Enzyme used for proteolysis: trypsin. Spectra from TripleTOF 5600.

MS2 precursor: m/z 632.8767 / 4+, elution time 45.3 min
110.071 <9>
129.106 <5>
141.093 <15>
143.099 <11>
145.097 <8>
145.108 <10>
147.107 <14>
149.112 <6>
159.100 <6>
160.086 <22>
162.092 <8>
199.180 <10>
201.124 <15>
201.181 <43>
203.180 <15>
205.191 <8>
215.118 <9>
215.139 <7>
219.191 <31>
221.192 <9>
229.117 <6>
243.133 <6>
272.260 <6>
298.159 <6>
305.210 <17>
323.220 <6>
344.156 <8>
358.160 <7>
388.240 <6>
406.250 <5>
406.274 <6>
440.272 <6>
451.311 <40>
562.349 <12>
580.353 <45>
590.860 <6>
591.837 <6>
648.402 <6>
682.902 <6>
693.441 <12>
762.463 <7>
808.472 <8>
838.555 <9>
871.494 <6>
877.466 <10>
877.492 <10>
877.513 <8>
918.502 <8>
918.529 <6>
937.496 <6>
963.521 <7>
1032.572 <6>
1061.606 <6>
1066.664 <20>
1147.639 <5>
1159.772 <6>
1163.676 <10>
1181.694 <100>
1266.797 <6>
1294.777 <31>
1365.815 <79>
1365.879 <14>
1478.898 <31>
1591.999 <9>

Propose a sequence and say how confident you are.
[iTRAQ8plex]-TK[iTRAQ8plex]LDDLALLEDLEK[iTRAQ8plex]
Reliability: secure, 99%

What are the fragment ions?
internal LD-CO 201.12; internal LE-CO 215.14; internal LD 229.12; internal LE 243.13; whole tag 305.21; internal LED 358.16; y1 451.31; y2-H2O 562.35; y2 580.35; y3 693.44; y4 808.47; b2 838.56; b11^2 918.53; y6-H2O 1032.57; b4 1066.66; y7 1163.68; b5 1181.69; b6 1294.78; b7 1365.82; b8 1478.90

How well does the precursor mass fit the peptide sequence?
The calculated m/z is 632.8792, so the error is -4.0 ppm.

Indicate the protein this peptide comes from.
Serine/threonine-protein kinase PRP4 homolog (Prp4k, Q61136), residues 99 to 112 (other genes whose proteins hold it: 1).

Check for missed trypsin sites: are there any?
1; cleavage was missed after K2.